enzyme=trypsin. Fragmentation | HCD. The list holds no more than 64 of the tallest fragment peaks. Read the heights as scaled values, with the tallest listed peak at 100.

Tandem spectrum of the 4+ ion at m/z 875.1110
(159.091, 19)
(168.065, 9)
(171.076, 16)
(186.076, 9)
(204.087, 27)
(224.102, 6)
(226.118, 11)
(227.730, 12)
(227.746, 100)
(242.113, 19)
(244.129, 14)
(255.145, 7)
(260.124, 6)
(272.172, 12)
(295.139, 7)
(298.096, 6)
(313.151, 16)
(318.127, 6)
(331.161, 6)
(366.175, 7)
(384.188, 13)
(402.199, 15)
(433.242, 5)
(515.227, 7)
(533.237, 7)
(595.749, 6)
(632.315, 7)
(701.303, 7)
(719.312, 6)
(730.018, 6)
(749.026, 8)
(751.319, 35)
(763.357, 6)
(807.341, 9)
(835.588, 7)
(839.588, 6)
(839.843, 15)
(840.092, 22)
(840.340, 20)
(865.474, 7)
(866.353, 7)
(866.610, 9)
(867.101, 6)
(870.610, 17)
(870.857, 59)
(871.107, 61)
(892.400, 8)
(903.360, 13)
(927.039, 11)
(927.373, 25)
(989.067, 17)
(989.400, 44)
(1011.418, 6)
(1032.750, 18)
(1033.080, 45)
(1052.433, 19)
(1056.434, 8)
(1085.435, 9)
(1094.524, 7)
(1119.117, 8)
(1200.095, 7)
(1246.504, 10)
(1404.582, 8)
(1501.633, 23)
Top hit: AATSAMWAC[+57.0215]QHC[+57.0215]TFMNQPGTGHC[+57.0215]EMC[+57.0215]SLPR
P(correct): 99%
Modifications: carbamidomethylation on C9, carbamidomethylation on C12, carbamidomethylation on C23 and carbamidomethylation on C26 | Molecular formula: C142H217N45O45S7 | Precursor mass error: +0.8 ppm | Backbone bonds with an ion: 17 of 29 | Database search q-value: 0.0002 | Order taken from the database: C9-Q10, H11-T13, F14-Q17, G19-T20, G21-H22, C26-L28, P29-R30
Peaks accounted for: 871.107 is precursor-NH3^4 13C | 870.857 is precursor-NH3^4 | 1033.080 is y25^3 13C | 989.400 is y24^3 13C | 751.319 is y13^2 | 927.373 is y23^3 13C | 1501.633 is y13 | 840.092 is y28^4 13C2 | 840.340 is y28^4 13C3 | 1052.433 is y8 | 242.113 is int(ATS-H2O) | 159.091 is immonium W | 1032.750 is y25^3 | 870.610 is precursor-H2O^4 | 989.067 is y24^3 | 313.151 is b4-H2O | 839.843 is y28^4 13C | 402.199 is b5 | 244.129 is b3 | 903.360 is y22^3 | 384.188 is b5-H2O | 272.172 is y2 | 927.039 is y23^3 | 226.118 is b3-H2O | 1246.504 is y10 | 807.341 is y20^3 | 1085.435 is y27^3 | 1056.434 is y26^3 | 892.400 is y7 | 1404.582 is y12 | 1119.117 is y28^3 | 515.227 is b6-H2O | 632.315 is y5 | 701.303 is b7-H2O | 255.145 is y2-NH3 | 533.237 is b6 | 331.161 is b4 | 260.124 is int(ATS) | 298.096 is int(HC[+57.0215]) | 839.588 is y28^4 | 719.312 is b7 | 1011.418 is y17^2 | 318.127 is int(MW) | 763.357 is y6